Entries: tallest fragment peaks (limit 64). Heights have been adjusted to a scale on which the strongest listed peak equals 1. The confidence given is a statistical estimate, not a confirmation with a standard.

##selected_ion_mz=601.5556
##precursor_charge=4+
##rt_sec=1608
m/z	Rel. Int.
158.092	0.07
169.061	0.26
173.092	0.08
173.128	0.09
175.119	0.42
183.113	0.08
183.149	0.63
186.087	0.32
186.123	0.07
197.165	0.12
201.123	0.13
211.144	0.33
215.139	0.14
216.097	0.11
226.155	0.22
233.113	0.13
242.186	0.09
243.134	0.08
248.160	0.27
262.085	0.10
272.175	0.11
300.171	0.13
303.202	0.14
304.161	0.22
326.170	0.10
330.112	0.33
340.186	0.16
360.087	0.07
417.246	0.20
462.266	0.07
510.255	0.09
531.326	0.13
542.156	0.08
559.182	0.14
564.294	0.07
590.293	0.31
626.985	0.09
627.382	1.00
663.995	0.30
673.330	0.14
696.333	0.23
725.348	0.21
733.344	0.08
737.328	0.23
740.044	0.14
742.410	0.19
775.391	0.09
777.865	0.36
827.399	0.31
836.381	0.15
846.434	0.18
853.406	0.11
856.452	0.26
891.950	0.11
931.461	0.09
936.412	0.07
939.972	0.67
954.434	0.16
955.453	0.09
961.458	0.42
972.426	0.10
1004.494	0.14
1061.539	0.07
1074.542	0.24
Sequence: GQPLEPKVYTM[+31.9898]GPPREELSSR, probability 0.40
Observed mass: 2402.193 Da
Explained peaks:
| m/z | ion |
|---|---|
| 175.119 | y1 |
| 462.266 | y4 |
| 564.294 | y10^2+ |
| 696.333 | y12^2+ |
| 777.865 | y13^2+ |
| 827.399 | y14^2+ |
| 939.972 | y16^2+ |
| 626.985 | y16^3+ |
| 1004.494 | y17^2+ |
| 740.044 | y19^3+ |
| 186.087 | b2 |
| 931.461 | y16-NH3^2+ |
| 169.061 | b2-NH3 |
| 158.092 | a2 |
| 340.186 | int. PLE |

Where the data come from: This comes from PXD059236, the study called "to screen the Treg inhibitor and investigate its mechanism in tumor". Sampled organism(s): Homo sapiens. Experimental condition: strain: HEK293T expressing RUNX1-Clu-Myc; genotype: overexpression of RUNX1-Clu-Myc; treatment: MG132 then Lanatoside C; dose: MG132 5 µM; time: MG132 1 h, then Lanatoside C 6 h. Protease used: trypsin. Fragmentation by HCD; spectra measured on Orbitrap Fusion Lumos.